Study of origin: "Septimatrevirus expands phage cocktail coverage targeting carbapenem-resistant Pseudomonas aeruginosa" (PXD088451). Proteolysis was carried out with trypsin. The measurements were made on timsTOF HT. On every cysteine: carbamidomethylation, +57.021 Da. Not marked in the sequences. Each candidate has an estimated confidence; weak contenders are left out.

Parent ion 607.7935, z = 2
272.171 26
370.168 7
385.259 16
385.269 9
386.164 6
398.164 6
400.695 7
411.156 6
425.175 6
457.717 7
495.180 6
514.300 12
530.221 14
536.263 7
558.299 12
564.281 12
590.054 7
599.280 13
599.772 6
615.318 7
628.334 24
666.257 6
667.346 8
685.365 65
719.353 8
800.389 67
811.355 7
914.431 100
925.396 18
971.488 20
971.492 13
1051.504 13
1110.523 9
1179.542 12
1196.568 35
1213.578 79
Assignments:
272.171 y(2)
385.259 y(3)
386.164 int. GVND
398.164 b(5)-NH3
400.695 y(7)++
457.717 y(8)++
514.300 y(4)
530.221 b(6)
564.281 y(11)++
599.280 precursor-NH3++
628.334 y(5)
667.346 y(6)-H2O
685.365 y(6)
800.389 y(7)
914.431 y(8)
925.396 b(10)-H2O
1110.523 y(11)-NH3
First choice: SGGVNDGNELPR (prob. 0.99)
Modifications: none | Molecular formula: C48H79N17O20 | Monoisotopic mass: 1213.5687 Da | Explained intensity: 61% | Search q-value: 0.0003 | Order not fixed by the main ion series: G2-V4, P11-R12